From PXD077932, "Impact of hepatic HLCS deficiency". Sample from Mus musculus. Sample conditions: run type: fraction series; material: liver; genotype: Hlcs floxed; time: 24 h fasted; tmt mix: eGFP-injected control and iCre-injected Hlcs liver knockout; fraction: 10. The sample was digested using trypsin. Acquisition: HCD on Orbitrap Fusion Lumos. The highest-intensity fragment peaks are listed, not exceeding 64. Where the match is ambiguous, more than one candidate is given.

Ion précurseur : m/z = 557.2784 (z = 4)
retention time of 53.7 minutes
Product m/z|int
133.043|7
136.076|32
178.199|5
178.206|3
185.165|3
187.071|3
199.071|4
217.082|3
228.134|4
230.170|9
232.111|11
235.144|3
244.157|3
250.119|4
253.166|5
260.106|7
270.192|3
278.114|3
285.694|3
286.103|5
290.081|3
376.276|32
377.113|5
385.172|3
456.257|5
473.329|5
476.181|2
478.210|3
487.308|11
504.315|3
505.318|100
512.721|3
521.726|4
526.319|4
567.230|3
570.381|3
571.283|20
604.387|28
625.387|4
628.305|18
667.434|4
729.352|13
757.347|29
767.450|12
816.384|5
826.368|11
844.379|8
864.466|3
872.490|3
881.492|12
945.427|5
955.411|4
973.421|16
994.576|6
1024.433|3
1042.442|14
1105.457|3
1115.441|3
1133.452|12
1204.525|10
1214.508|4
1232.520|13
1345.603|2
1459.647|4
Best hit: LRGEDGESEC[Carbamidomethyl]VINYVEK[TMT6plex], probability 99%
Modified residues: carbamidomethylation on C10 and a TMT 6/10/11-plex tag on K17; Formula: C91[13C]4H153N24[15N]O34S; Precursor error: +0.4 ppm; Matched intensity: 87%; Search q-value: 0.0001; Protein match: Cytosolic 10-formyltetrahydrofolate dehydrogenase (Aldh1l1, Q8R0Y6); Residues: 395-411; Organism: Mus musculus; Residues the ladder does not order: L1-R2, G3-E4
Fragment annotation: 133.043 = imm. C(cam), 136.076 = imm. Y, 187.071 = int. GE, 199.071 = int. ES-H2O, 217.082 = int. ES, 228.134 = int. IN, 230.170 = whole tag, 232.111 = int. C[Carbamidomethyl]V-CO, 244.157 = y2-H2O^2+, 250.119 = int. NY-CO, 253.166 = y2^2+, 260.106 = int. C[Carbamidomethyl]V, 270.192 = b2, 278.114 = int. NY, 290.081 = int. EC[Carbamidomethyl], 376.276 = y1, 377.113 = int. SEC[Carbamidomethyl], 456.257 = b4, 476.181 = int. SEC[Carbamidomethyl]V, 478.210 = b9-H2O^2+, 487.308 = y2-H2O, 505.318 = y2, 567.230 = b10^2+, 571.283 = b5, 604.387 = y3, 628.305 = b6, 729.352 = a7, 757.347 = b7, 767.450 = y4, 816.384 = a8, 826.368 = b8-H2O, 844.379 = b8, 864.466 = y5-NH3, 881.492 = y5, 945.427 = a9, 955.411 = b9-H2O, 973.421 = b9, 994.576 = y6, 1105.457 = a10, 1115.441 = b10-H2O, 1133.452 = b10, 1204.525 = a11, 1214.508 = b11-H2O, 1232.520 = b11, 1345.603 = b12, 1459.647 = b13